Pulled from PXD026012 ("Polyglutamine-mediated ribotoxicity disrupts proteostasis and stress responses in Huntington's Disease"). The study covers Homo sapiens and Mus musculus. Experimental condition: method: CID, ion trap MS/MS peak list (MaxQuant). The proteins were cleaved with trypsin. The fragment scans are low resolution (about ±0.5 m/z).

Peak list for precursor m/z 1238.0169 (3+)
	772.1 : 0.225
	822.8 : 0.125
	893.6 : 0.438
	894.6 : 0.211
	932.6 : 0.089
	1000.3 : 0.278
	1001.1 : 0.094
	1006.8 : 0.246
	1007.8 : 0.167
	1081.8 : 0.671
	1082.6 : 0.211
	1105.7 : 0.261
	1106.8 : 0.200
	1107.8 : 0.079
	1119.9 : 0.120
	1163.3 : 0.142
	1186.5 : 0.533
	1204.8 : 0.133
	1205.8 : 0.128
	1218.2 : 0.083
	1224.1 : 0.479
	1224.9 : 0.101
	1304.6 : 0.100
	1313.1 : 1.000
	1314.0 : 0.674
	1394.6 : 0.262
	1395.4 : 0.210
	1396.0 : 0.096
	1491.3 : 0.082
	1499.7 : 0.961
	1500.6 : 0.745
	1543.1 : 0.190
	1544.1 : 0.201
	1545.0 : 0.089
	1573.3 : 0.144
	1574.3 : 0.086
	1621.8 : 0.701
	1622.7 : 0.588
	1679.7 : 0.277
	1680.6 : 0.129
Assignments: y8 = 893.6, y9 = 1006.8, y10 = 1105.7, y11 = 1204.8, y14 = 1543.1, y14²⁺ = 772.1, y15²⁺ = 822.8, y24²⁺ = 1313.1, y25²⁺ = 1394.6, y27²⁺ = 1499.7, y28²⁺ = 1573.3, y29²⁺ = 1621.8, y29³⁺ = 1081.8, y30³⁺ = 1119.9, b23²⁺ or y24-NH3²⁺ = 1304.6, y8 iso1 = 894.6, y9 iso1 = 1007.8, y10 iso1 = 1106.8, y14 iso1 = 1544.1
Best candidate: (carb)-LAQDPFPLYPGEVLEKDITPLQVVLPNTALHLK
Reliability: 0.30
Measured neutral mass: 3711.029 Da